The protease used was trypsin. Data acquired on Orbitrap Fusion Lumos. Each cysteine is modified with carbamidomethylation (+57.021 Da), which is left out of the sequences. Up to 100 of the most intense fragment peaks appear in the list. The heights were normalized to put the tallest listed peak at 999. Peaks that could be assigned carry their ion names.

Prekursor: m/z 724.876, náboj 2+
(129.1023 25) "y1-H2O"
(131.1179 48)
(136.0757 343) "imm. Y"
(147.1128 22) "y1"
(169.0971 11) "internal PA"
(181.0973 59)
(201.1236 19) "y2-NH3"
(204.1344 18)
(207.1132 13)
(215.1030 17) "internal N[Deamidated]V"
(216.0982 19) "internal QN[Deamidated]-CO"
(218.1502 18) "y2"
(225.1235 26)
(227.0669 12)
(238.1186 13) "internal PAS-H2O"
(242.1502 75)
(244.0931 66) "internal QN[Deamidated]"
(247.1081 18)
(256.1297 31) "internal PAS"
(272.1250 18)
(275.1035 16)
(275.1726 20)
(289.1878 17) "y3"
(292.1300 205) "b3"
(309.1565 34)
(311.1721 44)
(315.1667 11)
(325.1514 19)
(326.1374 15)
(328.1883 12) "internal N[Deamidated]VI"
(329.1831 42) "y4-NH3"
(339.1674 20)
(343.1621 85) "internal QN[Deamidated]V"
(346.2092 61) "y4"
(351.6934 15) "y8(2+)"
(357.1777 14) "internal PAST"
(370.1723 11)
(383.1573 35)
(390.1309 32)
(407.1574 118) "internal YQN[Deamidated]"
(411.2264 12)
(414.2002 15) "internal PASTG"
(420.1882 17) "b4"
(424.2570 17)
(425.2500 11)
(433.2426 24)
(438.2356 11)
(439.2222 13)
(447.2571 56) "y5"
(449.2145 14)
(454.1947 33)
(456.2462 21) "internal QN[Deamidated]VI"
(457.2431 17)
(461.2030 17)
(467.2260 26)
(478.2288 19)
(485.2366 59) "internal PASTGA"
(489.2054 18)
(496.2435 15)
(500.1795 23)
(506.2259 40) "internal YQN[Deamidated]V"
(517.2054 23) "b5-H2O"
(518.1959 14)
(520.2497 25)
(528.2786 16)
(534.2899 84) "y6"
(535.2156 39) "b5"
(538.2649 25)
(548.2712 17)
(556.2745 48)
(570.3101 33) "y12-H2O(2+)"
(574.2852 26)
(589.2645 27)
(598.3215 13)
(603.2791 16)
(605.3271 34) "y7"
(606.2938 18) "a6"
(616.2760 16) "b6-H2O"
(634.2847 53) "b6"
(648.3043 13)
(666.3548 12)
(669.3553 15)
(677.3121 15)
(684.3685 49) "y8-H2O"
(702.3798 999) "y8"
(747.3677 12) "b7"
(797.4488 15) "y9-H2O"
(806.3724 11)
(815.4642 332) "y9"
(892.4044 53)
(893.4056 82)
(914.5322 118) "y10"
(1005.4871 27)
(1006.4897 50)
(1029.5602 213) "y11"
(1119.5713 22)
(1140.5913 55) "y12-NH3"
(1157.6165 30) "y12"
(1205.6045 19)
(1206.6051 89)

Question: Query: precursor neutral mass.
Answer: Neutral mass: 1447.737 Da; formula: (m/z − 1.00728) × 2.

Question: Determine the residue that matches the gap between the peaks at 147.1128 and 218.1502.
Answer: Gap: 71.0374 | Match: alanine (A) | Residue mass: 71.0371

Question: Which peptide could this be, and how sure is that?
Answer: GAYQN[Deamidated]VIPASTGAAK
Chance of being right: 0.99

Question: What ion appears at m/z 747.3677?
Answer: Identity of m/z 747.3677: b7 - the first 7 residues (GAYQNVI), charge 1+.

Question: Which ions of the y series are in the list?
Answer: y1, y2, y3, y4, y5, y6, y7, y8, y9, y10, y11 and y12.